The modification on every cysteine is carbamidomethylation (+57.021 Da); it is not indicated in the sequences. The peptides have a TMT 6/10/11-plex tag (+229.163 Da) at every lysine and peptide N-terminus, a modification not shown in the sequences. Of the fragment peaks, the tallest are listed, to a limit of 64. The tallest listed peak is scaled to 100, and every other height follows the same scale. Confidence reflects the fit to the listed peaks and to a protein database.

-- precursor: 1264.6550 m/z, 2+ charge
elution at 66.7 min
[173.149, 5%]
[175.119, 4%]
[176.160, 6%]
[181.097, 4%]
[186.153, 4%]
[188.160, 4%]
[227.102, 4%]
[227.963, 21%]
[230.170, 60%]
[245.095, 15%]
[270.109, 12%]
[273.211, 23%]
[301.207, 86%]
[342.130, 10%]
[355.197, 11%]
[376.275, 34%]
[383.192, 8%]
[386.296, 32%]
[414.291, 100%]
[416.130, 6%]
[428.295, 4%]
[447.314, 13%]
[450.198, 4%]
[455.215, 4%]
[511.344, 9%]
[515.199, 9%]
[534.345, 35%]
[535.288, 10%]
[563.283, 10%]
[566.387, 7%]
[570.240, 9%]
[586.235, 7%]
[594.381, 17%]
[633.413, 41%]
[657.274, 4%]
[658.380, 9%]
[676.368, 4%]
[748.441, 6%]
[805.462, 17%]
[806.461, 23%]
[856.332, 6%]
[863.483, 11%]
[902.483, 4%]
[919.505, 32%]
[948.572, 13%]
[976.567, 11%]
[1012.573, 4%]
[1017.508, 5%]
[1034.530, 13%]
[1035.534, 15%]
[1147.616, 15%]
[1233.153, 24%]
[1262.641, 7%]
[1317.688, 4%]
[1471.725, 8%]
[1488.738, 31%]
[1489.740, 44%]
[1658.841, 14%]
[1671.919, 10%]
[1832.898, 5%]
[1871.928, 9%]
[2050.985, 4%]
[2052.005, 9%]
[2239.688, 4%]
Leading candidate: ALPM[Oxidation]PDGLPEDIDNGDVSAK
Match confidence: 0.99
Chemical formula: C103[13C]8H180N24[15N]2O38S
Calculated mass: 2527.2882 Da
Error: +2.9 ppm
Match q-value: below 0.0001
From protein: Eukaryotic translation elongation factor 2 (eEF2, P13060)
Taxon: Drosophila melanogaster
Stretches of unproven order: P5-D6, G7-L8, P9-E10
Fragment ions:
[173.149, 5%] [?]
[175.119, 4%] [?]
[176.160, 6%] [?]
[181.097, 4%] [?]
[186.153, 4%] [?]
[188.160, 4%] [?]
[227.102, 4%] [internal-PE]
[227.963, 21%] [?]
[230.170, 60%] [intact tag]
[245.095, 15%] [internal-PM[Oxidation]]
[270.109, 12%] [internal-PDG]
[273.211, 23%] [a1]
[301.207, 86%] [b1]
[342.130, 10%] [internal-PED]
[355.197, 11%] [?]
[376.275, 34%] [y1]
[383.192, 8%] [internal-PDGL]
[386.296, 32%] [a2]
[414.291, 100%] [b2]
[416.130, 6%] [?]
[428.295, 4%] [?]
[447.314, 13%] [y2]
[450.198, 4%] [?]
[455.215, 4%] [internal-LPED]
[511.344, 9%] [b3]
[515.199, 9%] [?]
[534.345, 35%] [y3]
[535.288, 10%] [?]
[563.283, 10%] [?]
[566.387, 7%] [?]
[570.240, 9%] [internal-PEDID]
[586.235, 7%] [?]
[594.381, 17%] [b4-CH4SO]
[633.413, 41%] [y4]
[657.274, 4%] [?]
[658.380, 9%] [b4]
[676.368, 4%] [?]
[748.441, 6%] [y5]
[805.462, 17%] [y6]
[806.461, 23%] [b6-CH4SO]
[856.332, 6%] [?]
[863.483, 11%] [b7-CH4SO]
[902.483, 4%] [y7-NH3]
[919.505, 32%] [y7]
[948.572, 13%] [?]
[976.567, 11%] [b8-CH4SO]
[1012.573, 4%] [?]
[1017.508, 5%] [y8-NH3]
[1034.530, 13%] [y8]
[1035.534, 15%] [y8+i]
[1147.616, 15%] [y9]
[1233.153, 24%] [?]
[1262.641, 7%] [y10]
[1317.688, 4%] [b11-CH4SO]
[1471.725, 8%] [?]
[1488.738, 31%] [y12]
[1489.740, 44%] [y12+i]
[1658.841, 14%] [y14]
[1671.919, 10%] [?]
[1832.898, 5%] [?]
[1871.928, 9%] [?]
[2050.985, 4%] [?]
[2052.005, 9%] [?]
[2239.688, 4%] [?]

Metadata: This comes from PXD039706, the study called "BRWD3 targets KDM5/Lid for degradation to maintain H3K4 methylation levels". The sample is from Drosophila melanogaster. Peptides were produced with trypsin as the protease. MS2 spectra: HCD, acquired on Orbitrap Fusion.